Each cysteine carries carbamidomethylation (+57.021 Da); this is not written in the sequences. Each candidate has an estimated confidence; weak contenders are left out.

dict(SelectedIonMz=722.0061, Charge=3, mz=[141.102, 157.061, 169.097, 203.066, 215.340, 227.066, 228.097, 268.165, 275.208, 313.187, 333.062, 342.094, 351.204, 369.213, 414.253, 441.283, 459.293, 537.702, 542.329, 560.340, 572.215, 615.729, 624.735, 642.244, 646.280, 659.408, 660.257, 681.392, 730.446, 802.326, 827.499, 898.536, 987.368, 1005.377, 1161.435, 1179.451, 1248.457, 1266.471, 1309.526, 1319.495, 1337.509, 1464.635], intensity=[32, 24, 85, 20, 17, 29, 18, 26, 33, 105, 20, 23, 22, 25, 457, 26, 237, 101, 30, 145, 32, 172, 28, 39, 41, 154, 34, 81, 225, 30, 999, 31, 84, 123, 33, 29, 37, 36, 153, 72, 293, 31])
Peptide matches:
- EDDSGRETDSSSAPAVTPSKK | near certain
Molecular formula: C86H142N26O39
Monoisotopic mass: 2162.9927 Da
Explained intensity: 85%
Bonds covered: 10 of 20
Species: Mus musculus
Observed mass: 2162.996 Da
Order not shown by the fragments: E1-R6, E7-D9, P18-S19
Ion assignments: 275.208 (y2 +KK); 459.293 (y4 +PS); 560.340 (y5 +T); 659.408 (y6 +V); 730.446 (y7 +A); 827.499 (y8 +P); 414.253 (y8^2+); 898.536 (y9 +A); 660.257 (b6); 1005.377 (b9 +ETD); 1179.451 (b11 +SS); 1266.471 (b12 +S); 1337.509 (b13 +A); 441.283 (y4-18); 542.329 (y5-18); 227.066 (b2-18); 342.094 (b3-18); 642.244 (b6-18); 987.368 (b9-18); 537.702 (b10-18^2+); 1161.435 (b11-18); 1248.457 (b12-18); 624.735 (b12-18^2+); 1319.495 (b13-18); 141.102 (int(AP-28)); 169.097 (int(AP)); 203.066 (int(DS)); 268.165 (int(PAV)); 313.187 (int(PSK)); 369.213 (int(PAVT))

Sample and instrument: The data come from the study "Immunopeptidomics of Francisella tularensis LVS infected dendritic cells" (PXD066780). The experiment did not involve protease digestion of the sample. Data were collected on Q Exactive.